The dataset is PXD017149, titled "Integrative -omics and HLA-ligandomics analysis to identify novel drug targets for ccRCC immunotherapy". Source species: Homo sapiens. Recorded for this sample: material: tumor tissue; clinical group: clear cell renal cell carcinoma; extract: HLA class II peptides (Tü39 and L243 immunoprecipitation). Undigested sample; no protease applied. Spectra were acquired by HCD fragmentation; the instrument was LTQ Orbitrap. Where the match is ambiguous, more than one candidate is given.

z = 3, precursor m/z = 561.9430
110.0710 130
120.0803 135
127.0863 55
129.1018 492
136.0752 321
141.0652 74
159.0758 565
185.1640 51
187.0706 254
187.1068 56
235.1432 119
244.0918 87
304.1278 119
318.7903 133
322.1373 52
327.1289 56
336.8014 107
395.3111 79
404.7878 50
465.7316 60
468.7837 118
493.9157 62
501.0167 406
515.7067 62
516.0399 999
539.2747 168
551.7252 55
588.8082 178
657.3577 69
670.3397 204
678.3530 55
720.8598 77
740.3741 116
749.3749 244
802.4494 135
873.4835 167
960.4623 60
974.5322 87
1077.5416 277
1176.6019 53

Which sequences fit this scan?
DAGTYVCTATNRQGKV
Est. probability: 99%

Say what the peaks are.
802.4494 → y7
873.4835 → y8
974.5322 → y9
1077.5416 → y10
539.2747 → y10 2+
1176.6019 → y11
588.8082 → y11 2+
670.3397 → y12 2+
720.8598 → y13 2+
749.3749 → y14 2+
187.0706 → b2
244.0918 → b3
740.3741 → y14-H2O 2+
327.1289 → b4-H2O
159.0758 → a2
304.1278 → GTY-H2O internal
322.1373 → GTY internal
136.0752 → imm Y